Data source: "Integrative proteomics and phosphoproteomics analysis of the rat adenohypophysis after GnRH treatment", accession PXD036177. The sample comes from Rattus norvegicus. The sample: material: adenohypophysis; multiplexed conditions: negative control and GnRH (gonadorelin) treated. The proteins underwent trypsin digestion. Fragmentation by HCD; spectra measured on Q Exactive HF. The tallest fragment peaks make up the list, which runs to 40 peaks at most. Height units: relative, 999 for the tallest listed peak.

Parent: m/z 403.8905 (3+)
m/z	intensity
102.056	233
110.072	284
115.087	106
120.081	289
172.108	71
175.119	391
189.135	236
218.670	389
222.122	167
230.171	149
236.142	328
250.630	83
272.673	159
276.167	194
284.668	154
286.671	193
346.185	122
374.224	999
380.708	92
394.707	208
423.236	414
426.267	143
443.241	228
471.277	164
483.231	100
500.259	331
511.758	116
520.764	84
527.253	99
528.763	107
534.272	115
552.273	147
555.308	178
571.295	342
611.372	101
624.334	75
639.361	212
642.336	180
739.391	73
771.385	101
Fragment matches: 175.119 (y1), 222.122 (y4^2), 230.171 (intact tag), 250.630 (y5^2), 346.185 (y3), 374.224 (b2), 443.241 (y4), 471.277 (b3), 483.231 (y5-NH3), 500.259 (y5), 571.295 (y6), 611.372 (a5), 639.361 (b5), 642.336 (y7), 739.391 (y8)
Possible sequences:
1. [TMT6plex]-SGPPAAGPGNR [99%]
Modifications: a TMT 6/10/11-plex tag on the N-terminus | Molecular formula: C48[13C]4H85N16[15N]O16 | Monoisotopic mass: 1208.6465 Da | Precursor error: +2.6 ppm | Backbone bonds with an ion: 8 of 10 | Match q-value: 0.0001 | Protein match: T-complex protein 1 subunit delta (Cct4, Q7TPB1) | Residues: 9-19 | Species: Rattus norvegicus | Measured neutral mass: 1208.650 Da